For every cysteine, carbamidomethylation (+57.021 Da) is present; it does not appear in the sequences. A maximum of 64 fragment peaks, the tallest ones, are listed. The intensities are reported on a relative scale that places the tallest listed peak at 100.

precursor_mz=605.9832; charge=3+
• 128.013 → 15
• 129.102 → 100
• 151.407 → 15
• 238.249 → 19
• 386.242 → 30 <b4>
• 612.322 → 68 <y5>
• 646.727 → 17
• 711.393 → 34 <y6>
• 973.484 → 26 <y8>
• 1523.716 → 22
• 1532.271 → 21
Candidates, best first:
- SGKLSQELDFVSHNVR	0.90
Modifications: none | Elemental formula: C78H126N24O26 | Monoisotopic mass: 1814.9275 Da | Error: +0.1 ppm | Matched intensity: 43% | Bonds covered: 4 of 15 | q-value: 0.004 | Neutral mass: 1814.928 Da | Order taken from the database: S1-L4, S5-L8, D9-F10, S12-R16

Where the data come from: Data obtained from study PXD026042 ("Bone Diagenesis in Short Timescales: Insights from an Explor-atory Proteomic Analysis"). Organism: Rattus rattus. Sample conditions: material: limb bone; extract: acid-insoluble guanidine hydrochloride extract. Protein cleavage by trypsin. Spectrometer: Q Exactive HF.